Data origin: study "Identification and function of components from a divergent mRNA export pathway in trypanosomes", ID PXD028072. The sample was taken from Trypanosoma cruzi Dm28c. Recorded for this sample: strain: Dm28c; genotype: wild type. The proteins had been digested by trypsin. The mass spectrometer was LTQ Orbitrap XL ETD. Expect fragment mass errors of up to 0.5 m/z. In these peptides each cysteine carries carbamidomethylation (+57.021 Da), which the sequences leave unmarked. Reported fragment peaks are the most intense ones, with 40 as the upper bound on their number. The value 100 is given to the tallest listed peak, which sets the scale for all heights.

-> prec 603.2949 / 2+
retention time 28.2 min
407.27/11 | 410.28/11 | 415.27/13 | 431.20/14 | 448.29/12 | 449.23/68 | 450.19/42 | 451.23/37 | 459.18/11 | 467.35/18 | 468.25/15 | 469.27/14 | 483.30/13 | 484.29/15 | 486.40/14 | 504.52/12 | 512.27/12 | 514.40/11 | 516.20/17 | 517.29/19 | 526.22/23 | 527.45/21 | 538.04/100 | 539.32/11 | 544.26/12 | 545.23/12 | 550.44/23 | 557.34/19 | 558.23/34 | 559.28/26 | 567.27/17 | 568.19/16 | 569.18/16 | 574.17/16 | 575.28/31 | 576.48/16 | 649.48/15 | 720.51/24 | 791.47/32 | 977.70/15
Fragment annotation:
ion	m/z
y(5)	449.23
y(6)	550.44
y(7)	649.48
y(8)	720.51
y(9)	791.47
y(11)	977.70
y(12)^2	538.04
b(4)	415.27
b(5)	486.40
b(6)	557.34
b(6)-H2O	539.32
Call: MPGEAAVTSAGSK
Confidence in the match: confident
Runners-up: -
Molecular formula: C49H84N14O19S | Theoretical neutral mass: 1204.5758 Da | Matched intensity: 39% | Backbone bonds with an ion: 7 of 12 | From protein: Cytoskeleton-associated protein CAP5.5 (TCDM_05540, V5DES7) | Location: 699-711 | Measured neutral mass: 1204.575 Da | Order not fixed by the main ion series: G3-E4, S9-K13